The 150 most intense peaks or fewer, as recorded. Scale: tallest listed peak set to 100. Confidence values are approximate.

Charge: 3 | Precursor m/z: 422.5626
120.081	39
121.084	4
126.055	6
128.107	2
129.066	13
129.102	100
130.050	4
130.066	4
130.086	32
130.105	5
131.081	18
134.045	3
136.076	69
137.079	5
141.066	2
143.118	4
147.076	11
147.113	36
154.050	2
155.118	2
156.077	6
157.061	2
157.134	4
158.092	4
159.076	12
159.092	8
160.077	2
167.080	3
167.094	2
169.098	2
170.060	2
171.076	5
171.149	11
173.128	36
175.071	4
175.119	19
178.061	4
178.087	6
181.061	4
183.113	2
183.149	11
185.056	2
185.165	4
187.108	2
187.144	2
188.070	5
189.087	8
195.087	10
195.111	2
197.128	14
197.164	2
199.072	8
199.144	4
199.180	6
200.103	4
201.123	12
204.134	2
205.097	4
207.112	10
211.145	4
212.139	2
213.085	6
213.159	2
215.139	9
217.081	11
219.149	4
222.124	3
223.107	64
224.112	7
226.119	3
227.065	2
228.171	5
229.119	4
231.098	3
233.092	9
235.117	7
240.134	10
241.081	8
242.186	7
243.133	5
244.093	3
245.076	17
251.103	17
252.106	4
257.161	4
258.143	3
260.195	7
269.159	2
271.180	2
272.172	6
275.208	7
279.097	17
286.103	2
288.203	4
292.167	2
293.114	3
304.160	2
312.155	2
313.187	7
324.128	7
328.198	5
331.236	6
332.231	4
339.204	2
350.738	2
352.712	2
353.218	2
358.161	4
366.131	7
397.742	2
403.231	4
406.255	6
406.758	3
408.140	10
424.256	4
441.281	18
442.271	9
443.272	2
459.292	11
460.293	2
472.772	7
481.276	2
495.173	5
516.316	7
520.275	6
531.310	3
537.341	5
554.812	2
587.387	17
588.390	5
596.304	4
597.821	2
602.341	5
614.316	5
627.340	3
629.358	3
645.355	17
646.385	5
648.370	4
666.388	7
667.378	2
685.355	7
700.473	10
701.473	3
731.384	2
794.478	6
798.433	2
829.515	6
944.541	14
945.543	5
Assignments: [(147.113, "y(1)"), (260.195, "y(2)"), (331.236, "y(3)"), (459.292, "y(4)"), (587.387, "y(5)"), (700.473, "y(6)"), (350.738, "y(6)++"), (829.515, "y(7)"), (944.541, "y(8)"), (472.772, "y(8)++"), (597.821, "y(10)++"), (159.076, "b(2)"), (129.102, "y(1)-H2O"), (130.086, "y(1)-NH3"), (242.186, "y(2)-H2O"), (441.281, "y(4)-H2O"), (442.271, "y(4)-NH3"), (406.255, "y(7)-H2O++"), (141.066, "b(2)-H2O"), (131.081, "a(2)"), (313.187, "internal QAI"), (328.198, "internal KQA"), (358.161, "internal DEI"), (366.131, "internal SYD"), (408.140, "internal YDE"), (495.173, "internal SYDE"), (136.076, "imm(Y)"), (137.079, "imm(Y) isotope"), (406.758, "y(7)-H2O++ isotope"), (443.272, "y(4)-NH3 isotope"), (460.293, "y(4) isotope"), (588.390, "y(5) isotope"), (701.473, "y(6) isotope"), (945.543, "y(8) isotope")]
Peptide: ASYDEIKQAIK
Confidence: very high
Calculated monoisotopic mass: 1264.6663 Da; Precursor error: -0.3 ppm; Cleavage: one end was not made by the enzyme

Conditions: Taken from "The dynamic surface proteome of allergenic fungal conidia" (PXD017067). The sample was digested using trypsin. Data acquired on Q Exactive.